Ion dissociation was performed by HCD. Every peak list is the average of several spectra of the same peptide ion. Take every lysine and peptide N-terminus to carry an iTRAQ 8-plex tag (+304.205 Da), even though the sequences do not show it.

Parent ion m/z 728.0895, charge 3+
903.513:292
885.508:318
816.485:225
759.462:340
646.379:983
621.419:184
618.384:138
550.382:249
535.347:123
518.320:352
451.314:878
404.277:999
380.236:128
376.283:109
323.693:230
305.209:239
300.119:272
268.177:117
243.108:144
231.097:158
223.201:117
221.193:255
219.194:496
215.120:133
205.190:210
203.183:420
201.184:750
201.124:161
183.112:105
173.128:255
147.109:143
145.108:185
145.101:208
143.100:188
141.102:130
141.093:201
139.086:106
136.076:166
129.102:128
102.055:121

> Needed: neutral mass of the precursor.
2181.247 Da, i.e. (m/z − 1.00728) × 3.

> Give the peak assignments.
imm. E = 102.055, int VT-CO = 173.128, int VT-H2O = 183.112, int VT = 201.124, int TE = 231.097, int NQ = 243.108, whole tag = 305.209, a1 = 376.283, b1 = 404.277, y1 = 451.314, b2 = 518.320, y2 = 550.382, a3 = 618.384, y3 = 621.419, b3 = 646.379, b4 = 759.462, b5 = 816.485, b6-H2O = 885.508, b6 = 903.513

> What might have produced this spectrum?
VNQIGSVTESIEAVK
Confidence in the match: 99%